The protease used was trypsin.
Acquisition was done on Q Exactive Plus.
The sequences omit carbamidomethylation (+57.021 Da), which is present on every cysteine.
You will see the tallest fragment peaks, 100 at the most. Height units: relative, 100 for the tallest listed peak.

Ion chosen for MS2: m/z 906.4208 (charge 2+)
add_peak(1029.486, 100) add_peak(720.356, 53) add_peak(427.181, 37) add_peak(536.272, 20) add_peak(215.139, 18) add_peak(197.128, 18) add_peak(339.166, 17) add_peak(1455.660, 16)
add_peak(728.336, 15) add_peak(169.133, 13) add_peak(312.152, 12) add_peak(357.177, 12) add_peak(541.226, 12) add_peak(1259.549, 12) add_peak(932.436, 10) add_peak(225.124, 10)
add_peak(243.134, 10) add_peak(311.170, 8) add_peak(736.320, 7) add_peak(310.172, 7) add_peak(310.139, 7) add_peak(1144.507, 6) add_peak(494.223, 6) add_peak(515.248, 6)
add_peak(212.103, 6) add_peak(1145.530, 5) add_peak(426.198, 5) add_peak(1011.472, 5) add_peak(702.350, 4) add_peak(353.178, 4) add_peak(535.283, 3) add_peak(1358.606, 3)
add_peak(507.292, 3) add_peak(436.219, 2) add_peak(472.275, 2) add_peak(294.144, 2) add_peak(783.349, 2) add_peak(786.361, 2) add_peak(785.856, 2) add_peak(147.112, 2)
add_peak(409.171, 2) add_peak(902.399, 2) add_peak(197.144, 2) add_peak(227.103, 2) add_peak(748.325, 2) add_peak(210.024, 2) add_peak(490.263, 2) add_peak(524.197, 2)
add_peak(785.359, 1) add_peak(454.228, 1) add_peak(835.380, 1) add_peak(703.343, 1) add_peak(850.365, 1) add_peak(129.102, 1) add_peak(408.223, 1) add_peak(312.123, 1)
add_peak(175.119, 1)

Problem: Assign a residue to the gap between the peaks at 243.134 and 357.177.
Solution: The spacing of 114.043 matches asparagine (N), whose residue mass is 114.043.

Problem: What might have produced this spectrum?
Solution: EINPVDDPPDPSPEYK (prob. 0.99)

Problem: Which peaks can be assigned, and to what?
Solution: {"1029.486": "y9", "720.356": "y6", "427.181": "PVDD internal", "536.272": "y4", "215.139": "a2", "197.128": "PV internal", "339.166": "b3-H2O", "1455.660": "y13", "728.336": "y13^2+", "169.133": "PV-CO internal", "312.152": "PVD internal", "357.177": "b3", "1259.549": "y11", "932.436": "y8", "225.124": "b2-H2O", "243.134": "b2", "311.170": "NPV internal", "310.172": "y2", "310.139": "DPP internal", "1144.507": "y10", "494.223": "PPDPS internal", "515.248": "y9^2+", "212.103": "NP internal", "426.198": "NPVD internal", "1011.472": "y9-H2O", "702.350": "y6-H2O", "535.283": "b5-H2O", "1358.606": "y12", "436.219": "b4-H2O", "783.349": "b7", "786.361": "y14^2+ 2nd isotope", "785.856": "y14^2+ isotope", "147.112": "y1", "227.103": "PE internal", "785.359": "y14^2+", "454.228": "b4", "835.380": "y7", "129.102": "y1-H2O"}

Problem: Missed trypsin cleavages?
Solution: It has none.

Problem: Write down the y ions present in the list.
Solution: y1, y2, y4, y6, y7, y8, y9, y10, y11, y12, y13 and y14.

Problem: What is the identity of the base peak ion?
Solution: m/z 1029.486, ion y9, the last 9 residues (PPDPSPEYK), charge 1+.